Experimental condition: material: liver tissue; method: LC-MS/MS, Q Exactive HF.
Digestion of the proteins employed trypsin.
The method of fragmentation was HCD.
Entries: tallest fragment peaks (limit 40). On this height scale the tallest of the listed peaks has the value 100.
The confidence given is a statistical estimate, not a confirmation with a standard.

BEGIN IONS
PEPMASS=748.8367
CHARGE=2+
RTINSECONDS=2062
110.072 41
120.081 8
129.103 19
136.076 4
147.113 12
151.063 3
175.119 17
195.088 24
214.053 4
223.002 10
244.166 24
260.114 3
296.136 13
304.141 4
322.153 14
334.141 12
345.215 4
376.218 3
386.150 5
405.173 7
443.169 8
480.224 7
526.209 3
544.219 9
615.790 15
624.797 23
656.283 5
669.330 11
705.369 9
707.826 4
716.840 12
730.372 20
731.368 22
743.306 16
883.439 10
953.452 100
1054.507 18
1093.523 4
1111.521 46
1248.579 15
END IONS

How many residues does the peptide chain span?
It contains 13 residues.

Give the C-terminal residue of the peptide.
R (arginine).

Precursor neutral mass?
1495.659 Da; that is (m/z − 1.00728) times 2.

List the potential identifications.
TM[Oxidation]HGTPISFSC[Carbamidomethyl]SR
Reliability: near certain
Also possible: none

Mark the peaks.
953.452 [y8], 1111.521 [y10], 110.072 [immonium H], 195.088 [internal HG], 624.797 [y11²⁺], 1054.507 [y9], 175.119 [y1], 1248.579 [y11], 615.790 [y11-H2O²⁺], 322.153 [b3-CH4SO], 296.136 [internal HGT], 716.840 [p-CH4SO²⁺], 544.219 [b5], 443.169 [b4], 120.081 [immonium F], 480.224 [b5-CH4SO], 386.150 [b3], 656.283 [y5], 526.209 [b5-H2O]